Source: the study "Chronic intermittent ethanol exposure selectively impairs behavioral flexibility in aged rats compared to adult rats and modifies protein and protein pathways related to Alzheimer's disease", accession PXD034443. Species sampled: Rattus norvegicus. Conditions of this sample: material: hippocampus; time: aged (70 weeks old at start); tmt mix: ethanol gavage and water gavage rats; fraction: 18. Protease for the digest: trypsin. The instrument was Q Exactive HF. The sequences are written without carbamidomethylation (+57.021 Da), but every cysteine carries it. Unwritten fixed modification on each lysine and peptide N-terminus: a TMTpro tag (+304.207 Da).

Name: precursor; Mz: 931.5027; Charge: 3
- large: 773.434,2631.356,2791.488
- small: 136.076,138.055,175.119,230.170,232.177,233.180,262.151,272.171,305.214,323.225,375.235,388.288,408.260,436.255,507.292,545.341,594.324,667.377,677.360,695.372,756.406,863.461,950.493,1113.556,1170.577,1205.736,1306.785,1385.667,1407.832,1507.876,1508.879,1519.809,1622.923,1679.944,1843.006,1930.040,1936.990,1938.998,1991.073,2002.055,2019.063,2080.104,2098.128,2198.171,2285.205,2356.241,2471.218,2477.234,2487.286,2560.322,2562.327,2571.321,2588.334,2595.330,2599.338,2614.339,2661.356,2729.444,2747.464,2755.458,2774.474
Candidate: MASTPASYGNTTTKPMGLLSR (99%)
Share of listed intensity explained: 33%
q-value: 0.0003
Protein match: Sec1 family domain-containing protein 1 (Scfd1, Q62991)
Protein's organism: Rattus norvegicus
Observed mass: 2791.486 Da
Order not fixed by the main ion series: P5-A6, P15-M16, G17-L18
Peak assignments: y7 (773.434); y17 (2098.128); b4 (695.372); y13 (1679.944); b1 (436.255); y10 (1407.832); b3 (594.324); y9 (1306.785); y14 (1843.006); y15 (1930.040); b2 (507.292); y8 (1205.736); b7 (950.493); intact tag (305.214); y1 (175.119); b4-H2O (677.360); b6 (863.461); y12 (1622.923); immonium Y (136.076); y17-H2O (2080.104); y5 (545.341); y11 (1508.879); a1 (408.260); b8 (1113.556); a4 (667.377); y7-NH3 (756.406); b14-H2O (2002.055); b9 (1170.577); b11 (1385.667); y3 (375.235); y2 (262.151)